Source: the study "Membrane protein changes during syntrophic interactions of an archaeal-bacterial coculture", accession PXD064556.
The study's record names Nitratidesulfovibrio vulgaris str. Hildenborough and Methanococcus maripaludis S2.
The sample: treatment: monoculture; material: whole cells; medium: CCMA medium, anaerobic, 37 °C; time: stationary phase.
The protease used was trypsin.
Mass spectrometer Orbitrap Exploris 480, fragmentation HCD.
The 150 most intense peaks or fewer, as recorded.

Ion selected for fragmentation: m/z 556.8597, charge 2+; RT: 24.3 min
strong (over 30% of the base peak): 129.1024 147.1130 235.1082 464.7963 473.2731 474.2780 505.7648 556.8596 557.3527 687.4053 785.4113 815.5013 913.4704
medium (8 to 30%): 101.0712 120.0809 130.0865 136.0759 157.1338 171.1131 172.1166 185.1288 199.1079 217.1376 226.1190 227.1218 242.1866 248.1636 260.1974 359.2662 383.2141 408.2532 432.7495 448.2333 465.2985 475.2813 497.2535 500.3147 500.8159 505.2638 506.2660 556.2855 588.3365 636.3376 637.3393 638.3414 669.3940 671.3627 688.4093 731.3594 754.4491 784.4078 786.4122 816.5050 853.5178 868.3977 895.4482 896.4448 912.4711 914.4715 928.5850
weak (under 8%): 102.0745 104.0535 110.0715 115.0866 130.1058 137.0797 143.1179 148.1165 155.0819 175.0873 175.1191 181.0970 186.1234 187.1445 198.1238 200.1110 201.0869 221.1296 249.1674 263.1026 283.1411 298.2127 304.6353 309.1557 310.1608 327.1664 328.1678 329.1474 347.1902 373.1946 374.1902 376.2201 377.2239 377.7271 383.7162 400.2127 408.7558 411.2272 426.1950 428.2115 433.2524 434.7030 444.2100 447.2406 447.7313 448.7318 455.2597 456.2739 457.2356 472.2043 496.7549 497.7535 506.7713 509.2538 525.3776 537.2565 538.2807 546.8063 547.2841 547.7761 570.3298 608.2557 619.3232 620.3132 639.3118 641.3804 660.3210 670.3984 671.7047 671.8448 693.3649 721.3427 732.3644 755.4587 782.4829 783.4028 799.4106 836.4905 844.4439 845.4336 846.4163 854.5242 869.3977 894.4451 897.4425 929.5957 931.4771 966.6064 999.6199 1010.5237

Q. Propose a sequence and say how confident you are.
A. LALKVNDVLK (0.99)

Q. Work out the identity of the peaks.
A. precursor 2+ (556.86), y1-H2O (129.10), y6 (687.41), y7 (815.50), y1 (147.11), y8 2+ (464.80), b2 (185.13), y9 2+ (500.31), y8 (928.59), b7 (754.45), a2 (157.13), y1-NH3 (130.09), y7 2+ (408.25), b8 (853.52), y2 (260.20), y5 (588.34), y2-H2O (242.19), y7 13C (816.51), y6 13C (688.41), y6-H2O (669.39), y9 2+ 13C (500.82), y8 2+ 13C (465.30), y3 (359.27), y8 13C (929.60), b9 (966.61), b5 (525.38), y9 (999.62), int. VND (329.15), b8 13C (854.52), b7 13C (755.46), y5-H2O (570.33), y7 2+ 13C (408.76), b7 2+ (377.73), int. VNDV (428.21), y1-H2O 13C (130.11), b3 (298.21), y1 13C (148.12), y6-H2O 13C (670.40), b8-NH3 (836.49)
Probable second peptide in the scan: DFADTFGKPANQSLAYNHAR (4+), giving y1 (175.12), b2 (263.10), y3 (383.21), y5 (660.32), y6 (731.36), y7 (844.44), y8 (931.48)